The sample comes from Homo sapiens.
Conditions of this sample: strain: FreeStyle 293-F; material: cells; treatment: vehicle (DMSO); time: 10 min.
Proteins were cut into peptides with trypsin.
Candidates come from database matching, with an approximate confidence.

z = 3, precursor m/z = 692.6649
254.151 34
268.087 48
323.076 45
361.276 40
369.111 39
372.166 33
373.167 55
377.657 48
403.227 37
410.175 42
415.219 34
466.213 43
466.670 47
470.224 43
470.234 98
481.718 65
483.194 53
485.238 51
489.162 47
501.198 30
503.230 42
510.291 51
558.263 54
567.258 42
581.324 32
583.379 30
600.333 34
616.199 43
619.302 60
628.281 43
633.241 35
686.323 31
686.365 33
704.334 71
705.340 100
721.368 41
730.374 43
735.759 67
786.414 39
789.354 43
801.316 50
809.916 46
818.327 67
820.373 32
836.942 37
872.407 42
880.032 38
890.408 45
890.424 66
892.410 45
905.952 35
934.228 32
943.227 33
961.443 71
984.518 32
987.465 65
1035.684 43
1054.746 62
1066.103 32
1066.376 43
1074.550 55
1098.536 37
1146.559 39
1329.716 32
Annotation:
  470.234 y4
  704.334 y6 +SF
  890.408 y7 +W
  961.443 y8 +A
  1074.550 y9 +L
  1329.716 y12 +ALA
  836.942 y15++ +LTE
  818.327 b7
  872.407 b15++
  686.323 y6-H2O
  721.368 y13-NH3++
  801.316 b7-NH3
  372.166 int. SFH
  415.219 int. LTEA
Best candidate: QDC[+57.0215]LTEALALAWSFHEGK, 99%
Modified residues: carbamidomethylation on C3 | Theoretical neutral mass: 2074.9782 Da | Mass error: -2.6 ppm | Explained intensity: 24% | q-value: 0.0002 | Protein: Vacuolar protein sorting-associated protein 8 homolog (VPS8, Q8N3P4) | Residues: 510-527 | Precursor neutral mass: 2074.973 Da | Residues whose order the peaks leave open: Q1-C3, L4-E6, L8-A9, S13-F14, E16-K18